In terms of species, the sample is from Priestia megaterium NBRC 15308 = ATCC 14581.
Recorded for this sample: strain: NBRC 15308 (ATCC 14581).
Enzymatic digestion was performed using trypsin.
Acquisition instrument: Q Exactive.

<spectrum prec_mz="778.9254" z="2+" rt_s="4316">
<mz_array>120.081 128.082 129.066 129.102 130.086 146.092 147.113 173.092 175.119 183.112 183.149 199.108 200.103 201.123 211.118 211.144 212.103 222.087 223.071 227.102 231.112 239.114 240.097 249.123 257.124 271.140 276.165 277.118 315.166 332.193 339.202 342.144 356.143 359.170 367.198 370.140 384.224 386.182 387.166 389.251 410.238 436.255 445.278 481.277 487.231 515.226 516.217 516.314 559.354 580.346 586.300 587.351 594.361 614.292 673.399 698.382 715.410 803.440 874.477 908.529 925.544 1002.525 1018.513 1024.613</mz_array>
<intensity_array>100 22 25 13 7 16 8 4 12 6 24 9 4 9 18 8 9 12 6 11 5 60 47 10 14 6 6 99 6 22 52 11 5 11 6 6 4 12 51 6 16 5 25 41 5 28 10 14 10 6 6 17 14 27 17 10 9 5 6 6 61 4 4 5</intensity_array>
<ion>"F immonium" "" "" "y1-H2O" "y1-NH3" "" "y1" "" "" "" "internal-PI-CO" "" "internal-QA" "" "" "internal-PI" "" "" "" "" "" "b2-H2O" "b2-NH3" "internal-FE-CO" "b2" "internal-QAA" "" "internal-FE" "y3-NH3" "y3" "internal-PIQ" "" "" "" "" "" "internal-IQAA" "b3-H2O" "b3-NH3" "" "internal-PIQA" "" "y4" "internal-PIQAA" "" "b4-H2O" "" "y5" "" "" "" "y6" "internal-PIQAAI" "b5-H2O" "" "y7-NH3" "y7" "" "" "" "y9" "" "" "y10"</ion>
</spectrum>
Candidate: QQFEVPIQAAIGQK (prob. 99%)
Protein: Elongation factor 4 (lepA, A0A0B6AJY3)
Protein positions: 532-545
Precursor neutral mass: 1555.836 Da
Residues whose order the peaks leave open: F3-E4, P6-I7, G12-Q13
Looks chimeric with: VEDEFRGALSPEEAENGLITR (3+, m/z 778.05): y1 175.119, y2 276.165, y3 389.251, y5 559.354, y6 673.399, y9 1002.525